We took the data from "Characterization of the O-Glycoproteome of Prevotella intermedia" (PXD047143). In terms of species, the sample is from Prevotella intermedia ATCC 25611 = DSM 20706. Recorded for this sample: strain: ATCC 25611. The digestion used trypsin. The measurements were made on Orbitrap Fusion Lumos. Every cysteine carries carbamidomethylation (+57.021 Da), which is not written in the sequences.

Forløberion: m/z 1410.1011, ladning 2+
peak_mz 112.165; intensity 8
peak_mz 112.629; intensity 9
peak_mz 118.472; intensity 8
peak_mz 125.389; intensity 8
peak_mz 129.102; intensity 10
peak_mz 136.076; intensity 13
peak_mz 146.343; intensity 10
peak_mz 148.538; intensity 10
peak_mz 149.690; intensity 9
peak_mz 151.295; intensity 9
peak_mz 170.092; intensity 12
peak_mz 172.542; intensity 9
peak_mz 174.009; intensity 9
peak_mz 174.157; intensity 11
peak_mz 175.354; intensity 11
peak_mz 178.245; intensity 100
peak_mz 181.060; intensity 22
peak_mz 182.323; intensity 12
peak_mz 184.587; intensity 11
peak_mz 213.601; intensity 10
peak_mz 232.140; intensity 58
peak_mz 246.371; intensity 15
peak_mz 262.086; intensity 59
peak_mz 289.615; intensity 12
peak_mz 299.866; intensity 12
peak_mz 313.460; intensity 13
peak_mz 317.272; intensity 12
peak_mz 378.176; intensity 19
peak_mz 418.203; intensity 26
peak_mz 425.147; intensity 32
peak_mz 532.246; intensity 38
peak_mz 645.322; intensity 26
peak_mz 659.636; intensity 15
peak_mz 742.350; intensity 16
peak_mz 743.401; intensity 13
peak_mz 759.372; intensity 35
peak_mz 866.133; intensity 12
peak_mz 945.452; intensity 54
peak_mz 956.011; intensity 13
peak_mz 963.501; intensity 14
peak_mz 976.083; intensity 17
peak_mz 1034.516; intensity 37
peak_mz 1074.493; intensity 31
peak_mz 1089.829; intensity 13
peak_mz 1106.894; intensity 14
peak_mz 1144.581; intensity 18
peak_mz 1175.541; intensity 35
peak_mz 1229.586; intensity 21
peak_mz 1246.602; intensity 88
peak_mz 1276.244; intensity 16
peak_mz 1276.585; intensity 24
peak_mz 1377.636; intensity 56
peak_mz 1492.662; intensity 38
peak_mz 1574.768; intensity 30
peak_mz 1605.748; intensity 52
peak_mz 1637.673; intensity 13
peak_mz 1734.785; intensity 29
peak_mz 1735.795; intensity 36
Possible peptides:
  NM(+15.99)YTTDDDIELDTTTEWNLNADGR (99%)
Mods: oxidation on M2 | Chemical formula: C116H175N31O49S | Calculated mass: 2818.1876 Da | Precursor mass error: +0.0 ppm | Backbone bonds with an ion: 14 of 23 | Measured neutral mass: 2818.188 Da | Residues whose order the peaks leave open: N1-M2, T4-I9, N18-L19, A21-D22, G23-R24
Interpreted peaks: 262.09 b2; 232.14 y2; 1377.64 y12; 945.45 y8; 1605.75 y14; 1492.66 y13; 532.25 y5; 1735.80 y15 13C; 759.37 y7; 1175.54 y10; 425.15 b3; 1074.49 y9; 1734.79 y15; 418.20 y4; 1276.59 y11; 742.35 y7-NH3; 136.08 imm. Y